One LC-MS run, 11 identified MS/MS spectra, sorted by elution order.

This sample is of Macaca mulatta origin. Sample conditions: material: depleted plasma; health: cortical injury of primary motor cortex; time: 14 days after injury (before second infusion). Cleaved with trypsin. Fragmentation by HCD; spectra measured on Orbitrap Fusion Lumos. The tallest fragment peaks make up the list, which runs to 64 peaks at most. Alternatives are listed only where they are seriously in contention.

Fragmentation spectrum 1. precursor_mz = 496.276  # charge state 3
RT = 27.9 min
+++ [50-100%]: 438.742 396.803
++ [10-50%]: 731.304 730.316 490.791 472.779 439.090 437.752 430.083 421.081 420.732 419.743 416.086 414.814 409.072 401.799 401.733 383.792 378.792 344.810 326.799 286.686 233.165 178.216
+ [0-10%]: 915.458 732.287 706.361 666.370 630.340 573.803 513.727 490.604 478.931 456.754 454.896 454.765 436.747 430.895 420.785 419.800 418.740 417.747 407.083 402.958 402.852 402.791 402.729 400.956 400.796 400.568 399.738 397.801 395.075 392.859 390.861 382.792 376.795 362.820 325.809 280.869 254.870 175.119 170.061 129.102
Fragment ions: 175.12 y1+; 286.69 y4++; 490.60 p-NH3+++; 573.80 y10++; 630.34 y11++; 915.46 b9+
Putative IDs: {"ARISASAEELRQR": "90%"}
Calculated mass: 1485.8012 Da | Share of listed intensity explained: 6% | Observed mass: 1485.806 Da

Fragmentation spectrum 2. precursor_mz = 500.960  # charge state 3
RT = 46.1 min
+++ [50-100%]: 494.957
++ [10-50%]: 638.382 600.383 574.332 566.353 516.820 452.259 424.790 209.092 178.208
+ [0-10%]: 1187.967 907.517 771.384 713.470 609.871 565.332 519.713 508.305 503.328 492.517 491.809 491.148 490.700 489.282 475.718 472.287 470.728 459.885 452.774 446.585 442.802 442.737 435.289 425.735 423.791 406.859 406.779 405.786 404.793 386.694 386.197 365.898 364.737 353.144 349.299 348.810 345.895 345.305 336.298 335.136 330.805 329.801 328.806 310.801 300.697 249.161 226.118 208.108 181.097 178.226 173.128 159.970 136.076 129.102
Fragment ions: 129.10 y1-H2O+; 136.08 imm Y; 208.11 b2-H2O+; 209.09 b2-NH3+; 226.12 b2+; 300.70 y5++; 353.14 b4-NH3+; 386.20 b7-NH3++; 435.29 y7++; 442.74 b8-NH3++; 494.96 p-H2O+++; 503.33 y4+; 508.31 y8-NH3++; 516.82 y8++; 566.35 y9++; 600.38 y5+; 609.87 y10++; 638.38 y11++; 713.47 y6+; 771.38 b7-NH3+
Putative IDs: {"QPGSVYRLPSLRK": "99%"}
Calculated mass: 1499.8572 Da | Share of listed intensity explained: 53% | Observed mass: 1499.858 Da

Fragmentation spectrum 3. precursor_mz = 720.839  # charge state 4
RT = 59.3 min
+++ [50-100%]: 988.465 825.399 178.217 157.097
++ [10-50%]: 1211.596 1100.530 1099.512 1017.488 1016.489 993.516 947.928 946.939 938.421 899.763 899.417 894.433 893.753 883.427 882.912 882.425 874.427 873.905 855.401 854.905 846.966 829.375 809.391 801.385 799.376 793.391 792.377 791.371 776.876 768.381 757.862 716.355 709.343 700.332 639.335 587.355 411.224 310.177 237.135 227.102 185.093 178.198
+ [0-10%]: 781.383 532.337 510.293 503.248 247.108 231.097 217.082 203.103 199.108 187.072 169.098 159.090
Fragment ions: 157.10 a2+; 185.09 b2+; 187.07 internal-GE; 199.11 internal-PE-CO; 227.10 internal-PE; 310.18 y2+; 411.22 y3+; 510.29 y4+; 639.34 y5+; 757.86 b15++; 768.38 y6+; 792.38 b16-H2O++; 801.39 b16++; 825.40 y7+; 873.91 b17-H2O++; 882.91 b17++; 899.42 y24+++; 938.42 b18-NH3++; 946.94 b18++; 988.47 y8+
Putative IDs: {"SPPEISHGVVAHTSDSYQYGEEVTYK": "90%"}
Calculated mass: 2879.3250 Da | Share of listed intensity explained: 50% | Observed mass: 2879.327 Da

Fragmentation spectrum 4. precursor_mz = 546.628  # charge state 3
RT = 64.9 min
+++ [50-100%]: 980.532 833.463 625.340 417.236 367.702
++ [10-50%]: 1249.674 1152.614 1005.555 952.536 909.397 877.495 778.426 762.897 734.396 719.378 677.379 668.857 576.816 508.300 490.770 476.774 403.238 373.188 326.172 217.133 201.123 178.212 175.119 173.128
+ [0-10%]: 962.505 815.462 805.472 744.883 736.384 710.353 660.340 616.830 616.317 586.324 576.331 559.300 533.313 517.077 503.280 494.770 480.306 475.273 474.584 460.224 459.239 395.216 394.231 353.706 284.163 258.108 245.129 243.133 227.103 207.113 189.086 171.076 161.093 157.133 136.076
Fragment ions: 173.13 a2+; 175.12 y1+; 201.12 b2+; 284.16 b3-H2O+; 373.19 internal-PFQ; 494.77 y8-NH3++; 503.28 y8++; 559.30 y4-NH3+; 576.33 y4+; 576.82 y9++; 616.83 y10-NH3++; 625.34 y10++; 668.86 y11++; 677.38 y5+; 719.38 y12++; 762.90 y13++; 778.43 y6+; 877.50 y7+; 1005.56 y8+; 1152.61 y9+; 1249.67 y10+
Putative IDs: {"ISTSPFQVTTC[+57.0215]KLR": "99%"}
Calculated mass: 1636.8607 Da | Share of listed intensity explained: 35% | Observed mass: 1636.862 Da

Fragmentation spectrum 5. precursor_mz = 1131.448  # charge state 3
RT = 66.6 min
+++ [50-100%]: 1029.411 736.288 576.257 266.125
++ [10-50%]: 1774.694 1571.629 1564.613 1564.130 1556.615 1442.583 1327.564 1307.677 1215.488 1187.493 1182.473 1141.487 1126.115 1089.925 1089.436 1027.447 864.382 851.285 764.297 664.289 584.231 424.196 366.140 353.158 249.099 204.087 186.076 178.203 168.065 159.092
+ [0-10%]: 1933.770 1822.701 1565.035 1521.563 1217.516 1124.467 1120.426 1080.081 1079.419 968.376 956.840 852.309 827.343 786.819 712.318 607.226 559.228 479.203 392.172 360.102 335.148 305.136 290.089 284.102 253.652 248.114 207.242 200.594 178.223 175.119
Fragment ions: 159.09 imm W; 175.12 y1+; 204.09 b4-NH3++; 248.11 b2-H2O+; 249.10 b2-NH3+; 266.13 b2+; 284.10 b5-NH3++; 335.15 y2+; 353.16 b3+; 360.10 internal-DED; 392.17 y3+; 424.20 b4+; 479.20 y4+; 559.23 y5-NH3+; 576.26 y5+; 584.23 b5+; 664.29 y10++; 712.32 b6+; 736.29 y6+; 827.34 b7+; 864.38 y7+; 1027.45 y8+; 1029.41 b9+; 1089.44 y17++; 1124.47 y9-NH3+; 1141.49 y9+; 1182.47 y18++; 1187.49 a10+; 1215.49 b10+; 1327.56 y10+; 1442.58 y11+; 1564.13 y25++; 1571.63 y12+
Putative IDs: {"HQSAC[+57.0215]KDSDWPFC[+57.0215]SDEDWNYKC[+57.0215]PSGC[+57.0215]R": "99%"}
Calculated mass: 3391.3176 Da | Share of listed intensity explained: 67% | Observed mass: 3391.322 Da

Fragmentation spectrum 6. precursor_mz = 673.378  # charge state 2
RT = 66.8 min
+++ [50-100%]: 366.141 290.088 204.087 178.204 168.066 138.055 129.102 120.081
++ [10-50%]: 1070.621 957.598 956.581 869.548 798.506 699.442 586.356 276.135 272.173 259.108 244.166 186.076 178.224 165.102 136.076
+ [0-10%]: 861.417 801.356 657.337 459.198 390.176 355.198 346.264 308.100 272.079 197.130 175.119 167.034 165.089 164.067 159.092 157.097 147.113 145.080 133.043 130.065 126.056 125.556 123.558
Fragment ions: 120.08 imm F; 129.10 y1-H2O+; 147.11 y1+; 244.17 y2+; 259.11 b2-NH3+; 276.14 b2+; 355.20 y3-NH3+; 390.18 b3+; 459.20 b4-H2O+; 586.36 y5+; 699.44 y6+; 798.51 y7+; 869.55 y8+; 956.58 y9+; 1070.62 y10+
Putative IDs: {"FQNSAVLTIQPK": "99%"}
Calculated mass: 1344.7402 Da | Share of listed intensity explained: 34% | Observed mass: 1344.741 Da

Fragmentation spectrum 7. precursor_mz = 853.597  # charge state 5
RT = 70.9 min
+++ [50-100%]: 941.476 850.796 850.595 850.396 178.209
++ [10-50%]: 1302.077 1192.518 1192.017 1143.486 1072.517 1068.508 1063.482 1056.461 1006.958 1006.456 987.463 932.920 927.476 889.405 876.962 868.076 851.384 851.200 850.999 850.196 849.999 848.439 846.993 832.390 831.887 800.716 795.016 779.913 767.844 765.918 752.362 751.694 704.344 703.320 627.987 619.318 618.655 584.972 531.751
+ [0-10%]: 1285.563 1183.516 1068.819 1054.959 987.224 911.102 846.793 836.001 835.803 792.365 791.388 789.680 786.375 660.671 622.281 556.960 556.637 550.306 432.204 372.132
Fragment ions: 372.13 internal-PC[+57.0215]N; 432.20 y3+; 531.75 y8++; 550.31 b8++; 584.97 b14+++; 622.28 y15+++; 627.99 b15+++; 703.32 y11++; 751.69 b18+++; 767.84 y12++; 779.91 b12++; 786.38 y6-NH3+; 795.02 y19+++; 800.72 b19+++; 831.89 y13++; 832.39 y13++ isotope; 848.44 b13++; 850.00 p-H2O^5; 850.20 p-NH3^5; 850.40 p-NH3^5 isotope; 850.60 p-NH3^5 2nd isotope; 850.80 p-NH3^5 3rd isotope; 868.08 b21+++; 876.96 b14++; 889.41 y14++; 932.92 y15++; 941.48 b15++; 1006.46 y16++; 1006.96 y16++ isotope; 1054.96 y17-NH3++; 1063.48 y17++; 1143.49 y18++; 1183.52 y19-NH3++; 1192.02 y19++; 1192.52 y19++ isotope
Putative IDs: {"YRYAYLLRPSQFHGEPC[+57.0215]NFSDKEVEDC[+57.0215]VTNRPC[+57.0215]R": "90%"}
Calculated mass: 4262.9473 Da | Share of listed intensity explained: 70% | Observed mass: 4262.949 Da

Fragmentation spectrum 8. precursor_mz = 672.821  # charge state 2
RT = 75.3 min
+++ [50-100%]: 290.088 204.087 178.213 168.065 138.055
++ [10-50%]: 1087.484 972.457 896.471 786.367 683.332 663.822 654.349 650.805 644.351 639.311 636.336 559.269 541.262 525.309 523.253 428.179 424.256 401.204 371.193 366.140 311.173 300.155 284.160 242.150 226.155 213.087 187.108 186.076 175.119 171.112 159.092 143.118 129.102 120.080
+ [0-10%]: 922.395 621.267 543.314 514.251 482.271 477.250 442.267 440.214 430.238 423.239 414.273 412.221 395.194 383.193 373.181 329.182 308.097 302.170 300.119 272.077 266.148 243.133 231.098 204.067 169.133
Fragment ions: 120.08 imm F; 159.09 imm W; 175.12 y1+; 373.18 b3+; 423.24 y3+; 541.26 b4-H2O+; 559.27 b4+; 639.31 y5+; 663.82 p-H2O++; 786.37 y6+; 922.40 b7+; 972.46 y7+; 1087.48 y8+
Putative IDs: {"TRDWFSETFR": "90%"}
Calculated mass: 1343.6258 Da | Share of listed intensity explained: 15% | Observed mass: 1343.627 Da

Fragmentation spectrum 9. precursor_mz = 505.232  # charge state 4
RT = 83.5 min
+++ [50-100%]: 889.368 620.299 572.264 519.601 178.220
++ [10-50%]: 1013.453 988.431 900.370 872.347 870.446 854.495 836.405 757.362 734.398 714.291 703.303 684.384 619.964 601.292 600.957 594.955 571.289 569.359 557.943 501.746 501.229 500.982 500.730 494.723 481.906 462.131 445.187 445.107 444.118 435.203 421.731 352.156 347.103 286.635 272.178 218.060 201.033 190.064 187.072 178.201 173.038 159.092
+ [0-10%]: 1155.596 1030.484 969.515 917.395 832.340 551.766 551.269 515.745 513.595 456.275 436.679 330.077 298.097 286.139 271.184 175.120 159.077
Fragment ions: 159.08 internal-GE-CO; 159.09 imm W; 187.07 internal-GE; 190.06 a2+; 218.06 b2+; 286.14 internal-VGE; 286.64 y4++; 298.10 internal-HC[+57.0215]; 347.10 b3+; 352.16 y5++; 435.20 y3+; 436.68 y7-NH3++; 444.12 b4-H2O+; 445.19 y7++; 456.28 internal-LRW; 462.13 b4+; 481.91 y11+++; 494.72 y8++; 500.73 p-H2O++++; 500.98 p-H2O++++ isotope; 501.23 p-H2O++++ 2nd isotope; 515.75 b8++; 519.60 y12+++; 551.27 y9++; 551.77 y9++ isotope; 557.94 y13+++; 569.36 internal-LRWL; 572.26 y4+; 600.96 y14+++; 601.29 y14+++ isotope; 619.96 y15+++; 620.30 y15+++ isotope; 703.30 y5+; 714.29 b6-NH3+; 832.34 y6+; 836.41 y13++; 872.35 y7-NH3+; 889.37 y7+; 900.37 b7-NH3+; 917.40 b7+; 988.43 y8+; 1013.45 b8-NH3+; 1030.48 b8+
Putative IDs: {"C[+57.0215]GEDLRWLVGEMHC[+57.0215]QK": "99%"}
Calculated mass: 2016.8968 Da | Share of listed intensity explained: 76% | Observed mass: 2016.899 Da

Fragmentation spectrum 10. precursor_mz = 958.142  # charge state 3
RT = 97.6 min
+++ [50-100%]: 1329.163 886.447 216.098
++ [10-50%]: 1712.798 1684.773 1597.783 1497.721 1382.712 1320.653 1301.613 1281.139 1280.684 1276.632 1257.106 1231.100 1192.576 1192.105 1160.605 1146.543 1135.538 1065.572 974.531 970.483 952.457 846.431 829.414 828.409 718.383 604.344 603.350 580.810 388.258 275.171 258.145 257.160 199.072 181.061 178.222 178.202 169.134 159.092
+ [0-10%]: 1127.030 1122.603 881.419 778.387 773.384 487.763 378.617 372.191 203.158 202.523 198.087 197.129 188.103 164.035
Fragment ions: 159.09 imm W; 169.13 internal-PV-CO; 188.10 a2+; 197.13 internal-PV; 198.09 b2-H2O+; 199.07 b2-NH3+; 216.10 b2+; 257.16 y2-H2O+; 258.15 y2-NH3+; 275.17 y2+; 372.19 internal-KQD; 388.26 y3+; 487.76 y8++; 580.81 y9++; 603.35 y5+; 718.38 y6+; 828.41 y7-H2O+; 829.41 y7-NH3+; 846.43 y7+; 886.45 y22+++; 952.46 p-NH3+++; 974.53 y8+; 1127.03 b19-NH3++; 1135.54 b19++; 1160.61 y9+; 1231.10 y20++; 1280.68 b11+; 1320.65 b12-NH3+; 1329.16 y22++; 1597.78 b14+; 1712.80 b15+
Putative IDs: {"SQPVGLWRQVEGMEDWKQDSQLQK": "90%"}
Calculated mass: 2871.3974 Da | Share of listed intensity explained: 66% | Observed mass: 2871.404 Da

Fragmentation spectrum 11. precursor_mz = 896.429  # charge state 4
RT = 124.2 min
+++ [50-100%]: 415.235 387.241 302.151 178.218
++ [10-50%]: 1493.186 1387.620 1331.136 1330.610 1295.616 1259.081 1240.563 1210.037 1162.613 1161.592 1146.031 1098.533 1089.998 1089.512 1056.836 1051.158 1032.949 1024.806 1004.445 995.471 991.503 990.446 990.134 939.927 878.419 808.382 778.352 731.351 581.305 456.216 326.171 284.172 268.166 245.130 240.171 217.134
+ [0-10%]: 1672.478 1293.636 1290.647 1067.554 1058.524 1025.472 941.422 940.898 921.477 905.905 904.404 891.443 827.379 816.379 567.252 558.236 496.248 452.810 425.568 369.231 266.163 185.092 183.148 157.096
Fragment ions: 157.10 internal-PS-CO; 185.09 internal-PS; 217.13 a2+; 245.13 b2+; 266.16 y2-H2O+; 268.17 internal-PGI; 284.17 y2+; 302.15 b3+; 326.17 internal-PLD; 387.24 a4+; 415.24 b4+; 456.22 y4+; 496.25 y8++; 567.25 y5-NH3+; 581.31 y10++; 731.35 y6+; 816.38 y14-H2O++; 878.42 y7+; 991.50 y8+; 995.47 y26+++; 1056.84 y28+++; 1161.59 y10+; 1259.08 y21++; 1290.65 y11+; 1387.62 y24++
Putative IDs: {"FPGIPSPLDAAVEC[+57.0215]HRGEC[+57.0215]QAEGILFFQGDHK": "90%"}
Calculated mass: 3581.6820 Da | Share of listed intensity explained: 55% | Observed mass: 3581.687 Da